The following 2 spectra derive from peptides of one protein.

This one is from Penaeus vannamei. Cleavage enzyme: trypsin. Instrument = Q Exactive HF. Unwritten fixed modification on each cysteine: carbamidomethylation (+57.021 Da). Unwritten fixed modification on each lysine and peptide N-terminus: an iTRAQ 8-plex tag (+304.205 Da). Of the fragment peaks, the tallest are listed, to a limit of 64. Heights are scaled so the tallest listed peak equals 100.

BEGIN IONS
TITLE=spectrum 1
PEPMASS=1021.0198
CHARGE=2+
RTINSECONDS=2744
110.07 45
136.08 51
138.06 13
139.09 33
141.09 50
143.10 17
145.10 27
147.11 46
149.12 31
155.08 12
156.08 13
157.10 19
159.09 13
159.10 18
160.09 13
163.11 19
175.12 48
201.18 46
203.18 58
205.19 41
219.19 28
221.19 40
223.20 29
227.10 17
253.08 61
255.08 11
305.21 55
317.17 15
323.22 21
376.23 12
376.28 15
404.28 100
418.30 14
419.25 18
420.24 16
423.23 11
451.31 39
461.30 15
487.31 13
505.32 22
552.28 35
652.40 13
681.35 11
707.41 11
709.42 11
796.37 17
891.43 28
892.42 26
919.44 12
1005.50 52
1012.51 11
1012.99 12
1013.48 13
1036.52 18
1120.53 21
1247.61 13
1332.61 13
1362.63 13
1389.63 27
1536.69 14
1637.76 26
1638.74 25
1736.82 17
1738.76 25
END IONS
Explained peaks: {"175.12": "y_1+", "423.23": "y_3+", "552.28": "y_4+", "892.42": "y_7+", "1005.50": "y_8+", "1120.53": "y_9+", "1332.61": "y_11+", "1389.63": "y_12+", "1536.69": "y_13+", "1637.76": "y_14+", "404.28": "b_1+", "505.32": "b_2+", "652.40": "b_3+", "709.42": "b_4+", "1036.52": "b_7+", "487.31": "b_2-H2O+", "376.28": "a_1+", "1012.51": "prec-NH3++"}
Assignment: VTFGPDDLPQDETFR - 90%

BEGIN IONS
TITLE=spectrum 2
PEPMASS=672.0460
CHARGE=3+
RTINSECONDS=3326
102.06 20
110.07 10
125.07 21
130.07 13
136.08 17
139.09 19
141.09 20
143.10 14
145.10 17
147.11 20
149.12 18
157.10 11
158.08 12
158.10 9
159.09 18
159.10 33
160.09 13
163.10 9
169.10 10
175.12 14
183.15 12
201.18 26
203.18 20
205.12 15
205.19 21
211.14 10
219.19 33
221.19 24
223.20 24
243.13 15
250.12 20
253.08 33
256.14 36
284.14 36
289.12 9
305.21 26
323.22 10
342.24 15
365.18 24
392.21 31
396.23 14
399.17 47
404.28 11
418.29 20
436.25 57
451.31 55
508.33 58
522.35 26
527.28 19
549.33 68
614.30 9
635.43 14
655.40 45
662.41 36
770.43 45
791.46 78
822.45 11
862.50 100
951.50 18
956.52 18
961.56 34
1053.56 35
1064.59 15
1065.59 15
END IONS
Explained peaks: {"451.31": "y_1+", "508.33": "y_2+", "655.40": "y_3+", "770.43": "y_4+", "956.52": "y_5+", "1053.56": "y_6+", "527.28": "y_6++", "436.25": "b_1+", "549.33": "b_2+", "662.41": "b_3+", "791.46": "b_4+", "862.50": "b_5+", "961.56": "b_6+", "243.13": "internal LE", "256.14": "internal PW-CO", "284.14": "internal PW", "399.17": "internal PWD", "102.06": "immonium E", "159.09": "immonium W"}
Assignment: MILEAVPWDFGK - 99%

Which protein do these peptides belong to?
MAM domain-containing protein (C7M84_015675, A0A423SPZ7).